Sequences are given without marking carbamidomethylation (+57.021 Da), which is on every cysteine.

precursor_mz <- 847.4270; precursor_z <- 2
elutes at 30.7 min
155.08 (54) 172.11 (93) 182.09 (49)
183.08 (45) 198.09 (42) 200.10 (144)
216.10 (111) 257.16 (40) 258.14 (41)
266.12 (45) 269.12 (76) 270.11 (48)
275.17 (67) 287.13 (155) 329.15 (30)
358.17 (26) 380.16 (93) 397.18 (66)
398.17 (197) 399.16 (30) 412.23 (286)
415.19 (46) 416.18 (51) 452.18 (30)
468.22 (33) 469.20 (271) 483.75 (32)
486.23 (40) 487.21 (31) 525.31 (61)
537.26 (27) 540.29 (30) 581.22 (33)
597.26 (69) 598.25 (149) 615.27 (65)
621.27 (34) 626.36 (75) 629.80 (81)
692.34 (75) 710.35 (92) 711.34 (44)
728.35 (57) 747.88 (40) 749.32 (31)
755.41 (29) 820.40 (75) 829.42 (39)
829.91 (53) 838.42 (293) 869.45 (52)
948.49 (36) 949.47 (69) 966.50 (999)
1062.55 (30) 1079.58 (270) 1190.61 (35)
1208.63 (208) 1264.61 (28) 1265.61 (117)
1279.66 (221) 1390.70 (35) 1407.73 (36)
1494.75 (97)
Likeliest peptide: QASQAELPNE[Methyl]SIHQK
Confidence: weak
Lower-ranked matches: none close
Observed mass: 1692.839 Da
Annotation:
155.08 (54)(?) 172.11 (93)(a_2) 182.09 (49)(b_2-H2O)
183.08 (45)(b_2-NH3) 198.09 (42)(internal SQ-H2O) 200.10 (144)(b_2)
216.10 (111)(internal SQ) 257.16 (40)(y_2-H2O) 258.14 (41)(y_2-NH3)
266.12 (45)(internal HQ) 269.12 (76)(b_3-H2O) 270.11 (48)(b_3-NH3)
275.17 (67)(y_2) 287.13 (155)(b_3) 329.15 (30)(internal QAE)
358.17 (26)(internal ASQA) 380.16 (93)(?) 397.18 (66)(b_4-H2O)
398.17 (197)(b_4-NH3) 399.16 (30)(?) 412.23 (286)(y_3)
415.19 (46)(b_4) 416.18 (51)(internal SQAE) 452.18 (30)(?)
468.22 (33)(b_5-H2O) 469.20 (271)(b_5-NH3) 483.75 (32)(y_8^2)
486.23 (40)(b_5) 487.21 (31)(?) 525.31 (61)(y_4)
537.26 (27)(?) 540.29 (30)(y_9^2) 581.22 (33)(?)
597.26 (69)(b_6-H2O) 598.25 (149)(b_6-NH3) 615.27 (65)(b_6)
621.27 (34)(?) 626.36 (75)(?) 629.80 (81)(?)
692.34 (75)(internal PNE[Methyl]SIH) 710.35 (92)(b_13^2) 711.34 (44)(b_7-NH3)
728.35 (57)(b_7) 747.88 (40)(y_13^2) 749.32 (31)(?)
755.41 (29)(y_6) 820.40 (75)(?) 829.42 (39)(?)
829.91 (53)(?) 838.42 (293)(p-H2O^2) 869.45 (52)(y_7)
948.49 (36)(y_8-H2O) 949.47 (69)(y_8-NH3) 966.50 (999)(y_8)
1062.55 (30)(?) 1079.58 (270)(y_9) 1190.61 (35)(y_10-H2O)
1208.63 (208)(y_10) 1264.61 (28)(b_12-H2O) 1265.61 (117)(?)
1279.66 (221)(y_11) 1390.70 (35)(y_12-NH3) 1407.73 (36)(y_12)
1494.75 (97)(y_13)

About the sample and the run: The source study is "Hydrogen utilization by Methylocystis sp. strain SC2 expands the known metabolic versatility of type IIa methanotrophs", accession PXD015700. The sample was taken from Methylocystis hydrogenophila. Sample conditions: strain: SC2; material: cells. The digesting enzyme was trypsin. Measurements were performed with Q Exactive as the instrument.